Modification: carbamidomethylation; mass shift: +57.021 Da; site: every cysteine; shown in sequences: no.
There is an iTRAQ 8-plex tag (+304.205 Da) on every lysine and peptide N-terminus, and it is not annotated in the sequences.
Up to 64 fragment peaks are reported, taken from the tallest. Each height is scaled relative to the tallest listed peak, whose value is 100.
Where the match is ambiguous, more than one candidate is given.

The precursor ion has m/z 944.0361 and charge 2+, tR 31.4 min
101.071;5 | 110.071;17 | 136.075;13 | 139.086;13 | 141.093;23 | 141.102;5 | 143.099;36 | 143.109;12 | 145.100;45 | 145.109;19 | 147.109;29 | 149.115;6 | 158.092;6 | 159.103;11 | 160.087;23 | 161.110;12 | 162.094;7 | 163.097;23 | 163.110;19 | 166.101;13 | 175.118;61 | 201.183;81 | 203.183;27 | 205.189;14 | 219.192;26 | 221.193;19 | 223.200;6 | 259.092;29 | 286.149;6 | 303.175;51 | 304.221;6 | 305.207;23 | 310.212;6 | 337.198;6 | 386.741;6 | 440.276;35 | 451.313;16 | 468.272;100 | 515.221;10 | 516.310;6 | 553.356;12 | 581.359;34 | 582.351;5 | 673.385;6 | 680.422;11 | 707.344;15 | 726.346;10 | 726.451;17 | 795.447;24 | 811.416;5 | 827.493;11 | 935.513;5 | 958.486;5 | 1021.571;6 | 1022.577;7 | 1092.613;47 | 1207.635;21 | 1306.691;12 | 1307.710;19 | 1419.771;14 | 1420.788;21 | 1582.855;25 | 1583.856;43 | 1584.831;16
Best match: YLVDAGHTPIVLER 99%
Precursor mass error: +0.4 ppm; Explained intensity: 37%; Source protein: Phytoene dehydrogenase (pds, B0JT71); Protein's organism: Microcystis aeruginosa; Precursor neutral mass: 1886.058 Da; Order not fixed by the main ion series: G6-H7, P9-I10, V11-E13
Ions assigned: 110.071 H immonium, 136.075 Y immonium, 158.092 y1-NH3, 175.118 y1, 286.149 y2-H2O, 310.212 internal PIV, 440.276 a1, 468.272 b1, 516.310 y4, 553.356 a2, 581.359 b2, 680.422 b3, 726.451 y6, 795.447 b4, 827.493 y7, 935.513 precursor-NH3++, 1021.571 y9, 1022.577 y9 M+1, 1092.613 y10, 1207.635 y11, 1306.691 y12, 1419.771 y13

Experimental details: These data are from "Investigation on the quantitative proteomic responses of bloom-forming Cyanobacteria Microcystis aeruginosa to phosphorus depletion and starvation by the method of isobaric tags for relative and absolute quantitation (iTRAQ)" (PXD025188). The material is from Microcystis aeruginosa. The study asks how phosphorus limitation changes the proteome of the bloom-forming cyanobacterium Microcystis aeruginosa FACHB-905 and its microcystin production. Cultures were grown for 7 days at 5.4, 0.054 or 0 mg/L phosphorus, and biological replicates were combined in one 8-plex iTRAQ experiment. The runs are the 15 SCX fractions of that single labelled mixture. Conditions of this sample: strain: FACHB-905; material: cells; medium: BG-11 with varied phosphorus; time: 7 days; mixed conditions: phosphorus 5.4 mg/L (2 replicates), 0.054 mg/L (3 replicates), 0 mg/L (3 replicates); fraction: SCX fraction 10. Digestion of the proteins employed trypsin. Tandem mass spectra were obtained on Q Exactive HF by means of HCD fragmentation.